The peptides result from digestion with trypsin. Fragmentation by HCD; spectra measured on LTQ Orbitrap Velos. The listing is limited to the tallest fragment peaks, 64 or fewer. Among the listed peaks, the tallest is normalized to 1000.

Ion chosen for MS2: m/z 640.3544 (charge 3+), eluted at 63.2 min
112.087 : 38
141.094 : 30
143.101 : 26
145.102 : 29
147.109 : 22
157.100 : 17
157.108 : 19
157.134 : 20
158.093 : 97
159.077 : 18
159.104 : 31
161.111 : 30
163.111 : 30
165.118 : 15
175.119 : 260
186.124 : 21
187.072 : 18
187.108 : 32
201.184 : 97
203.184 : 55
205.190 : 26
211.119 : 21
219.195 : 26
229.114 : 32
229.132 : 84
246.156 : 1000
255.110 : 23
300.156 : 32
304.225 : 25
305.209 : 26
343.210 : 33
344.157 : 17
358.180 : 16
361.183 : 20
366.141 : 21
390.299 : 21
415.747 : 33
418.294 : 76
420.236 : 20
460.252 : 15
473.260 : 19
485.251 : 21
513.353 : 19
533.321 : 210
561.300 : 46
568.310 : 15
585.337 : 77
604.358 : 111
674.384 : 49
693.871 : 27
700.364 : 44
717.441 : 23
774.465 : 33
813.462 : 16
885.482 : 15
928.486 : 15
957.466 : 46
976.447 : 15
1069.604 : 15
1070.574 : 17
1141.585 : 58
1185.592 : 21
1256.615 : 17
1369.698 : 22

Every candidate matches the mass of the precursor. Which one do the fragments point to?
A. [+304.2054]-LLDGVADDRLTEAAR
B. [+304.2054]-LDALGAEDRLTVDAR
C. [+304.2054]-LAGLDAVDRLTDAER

It is B, [+304.2054]-LDALGAEDRLTVDAR. b and y ions with a match: 4 for A, 14 for B and 3 for C.

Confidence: 99%
Explained peaks:
mz,ion
112.087,imm. R-NH3
157.108,y1-H2O
158.093,y1-NH3
159.077,DA-CO internal
175.119,y1
187.072,DA internal
229.132,y2-NH3
246.156,y2
300.156,DAL internal
305.209,intact tag
344.157,y3-NH3
361.183,y3
390.299,a1
415.747,y7(2+)
418.294,b1
460.252,y4
473.260,y8(2+)
533.321,b2
561.300,y5
604.358,b3
674.384,y6
693.871,y13(2+)
717.441,b4
774.465,b5
813.462,y7-NH3
928.486,y8-NH3
1185.592,y11-NH3
1369.698,y13-NH3